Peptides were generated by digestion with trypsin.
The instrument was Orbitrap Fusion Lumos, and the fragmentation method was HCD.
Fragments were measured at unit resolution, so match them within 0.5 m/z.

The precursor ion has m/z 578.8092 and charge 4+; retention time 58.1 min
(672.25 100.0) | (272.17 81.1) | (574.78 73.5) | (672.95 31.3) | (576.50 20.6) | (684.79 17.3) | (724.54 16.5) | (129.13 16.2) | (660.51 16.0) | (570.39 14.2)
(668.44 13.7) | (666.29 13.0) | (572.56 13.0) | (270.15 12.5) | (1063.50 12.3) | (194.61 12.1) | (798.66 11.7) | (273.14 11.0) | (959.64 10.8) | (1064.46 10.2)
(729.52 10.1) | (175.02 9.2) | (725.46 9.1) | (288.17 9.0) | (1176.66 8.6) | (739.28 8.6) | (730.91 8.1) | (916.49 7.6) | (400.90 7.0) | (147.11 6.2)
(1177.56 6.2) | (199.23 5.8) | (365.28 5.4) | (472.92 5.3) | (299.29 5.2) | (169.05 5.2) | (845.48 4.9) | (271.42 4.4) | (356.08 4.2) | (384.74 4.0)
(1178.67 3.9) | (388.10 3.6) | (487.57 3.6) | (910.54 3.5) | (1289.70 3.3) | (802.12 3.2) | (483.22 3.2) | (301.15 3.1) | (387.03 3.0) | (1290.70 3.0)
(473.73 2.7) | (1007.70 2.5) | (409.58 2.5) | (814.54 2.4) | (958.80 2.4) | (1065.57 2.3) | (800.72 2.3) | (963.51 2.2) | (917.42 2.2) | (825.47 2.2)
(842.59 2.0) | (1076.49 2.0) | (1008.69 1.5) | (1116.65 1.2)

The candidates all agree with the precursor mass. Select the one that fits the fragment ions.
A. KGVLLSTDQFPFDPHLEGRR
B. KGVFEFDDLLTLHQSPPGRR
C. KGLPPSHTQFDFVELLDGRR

C: KGLPPSHTQFDFVELLDGRR. The b and y ion matches total 9 for A, 5 for B and 15 for C.

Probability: 0.99
Identified fragments:
m/z 672.25: y_17+++
m/z 194.61: y_3++
m/z 798.66: y_13++
m/z 729.52: y_6
m/z 175.02: y_1
m/z 739.28: y_12-H2O++ or y_12-NH3++
m/z 299.29: b_3
m/z 169.05: b_2-NH3
m/z 388.10: y_3
m/z 910.54: y_15++
m/z 1007.70: y_17++
m/z 1076.49: b_10-NH3